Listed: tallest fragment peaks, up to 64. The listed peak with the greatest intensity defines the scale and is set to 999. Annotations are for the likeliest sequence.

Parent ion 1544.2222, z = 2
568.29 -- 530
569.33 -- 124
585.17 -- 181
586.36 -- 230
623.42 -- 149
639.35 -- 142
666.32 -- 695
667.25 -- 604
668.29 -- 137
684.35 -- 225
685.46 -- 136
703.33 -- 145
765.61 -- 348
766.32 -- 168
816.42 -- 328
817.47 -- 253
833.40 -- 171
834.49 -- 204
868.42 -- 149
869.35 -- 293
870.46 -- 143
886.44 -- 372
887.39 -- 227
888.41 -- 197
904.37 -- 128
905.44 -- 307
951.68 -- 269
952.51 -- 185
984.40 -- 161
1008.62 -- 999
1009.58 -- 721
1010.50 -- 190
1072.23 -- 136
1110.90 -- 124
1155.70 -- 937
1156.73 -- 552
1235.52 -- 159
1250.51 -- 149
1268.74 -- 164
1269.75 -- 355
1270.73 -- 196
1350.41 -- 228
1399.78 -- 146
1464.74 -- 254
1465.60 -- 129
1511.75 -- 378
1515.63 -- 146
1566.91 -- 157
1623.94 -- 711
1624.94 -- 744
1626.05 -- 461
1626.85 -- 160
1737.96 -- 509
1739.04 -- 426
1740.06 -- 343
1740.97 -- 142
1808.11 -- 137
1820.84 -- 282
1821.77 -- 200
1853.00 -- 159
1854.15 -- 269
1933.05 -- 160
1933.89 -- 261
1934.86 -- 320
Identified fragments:
666.32: y5
765.61: y6 +V
951.68: y7 +W
1008.62: y8 +G
1155.70: y9 +F
1268.74: y10 +L
1623.94: y13 +PEE
1737.96: y14 +N
1853.00: y15 +D
833.40: b8
904.37: b9 +A
1235.52: b12 +PSF
1464.74: b14 +DN
1933.05: b18
586.36: b6-NH3
684.35: b7-H2O
816.42: b8-NH3
886.44: b9-H2O
984.40: b10-NH3
952.51: y7 isotope
1009.58: y8 isotope
1156.73: y9 isotope
1465.60: b14 isotope
1624.94: y13 isotope
1739.04: y14 isotope
Ranking:
* SWGSNAVMAPSFDNPEELFGWVNTYLR | 90%
Formula: C141H199N35O42S
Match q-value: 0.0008
Specificity: one end was not made by the enzyme
Order not fixed by the main ion series: S1-M8, P10-F12, P15-E17, N23-R27

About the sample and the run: Organism: Cutibacterium granulosum DSM 20700. The proteins underwent trypsin digestion. Measured on Orbitrap Fusion Lumos (CID). Fragment masses are of low resolution, good to about 0.5 m/z.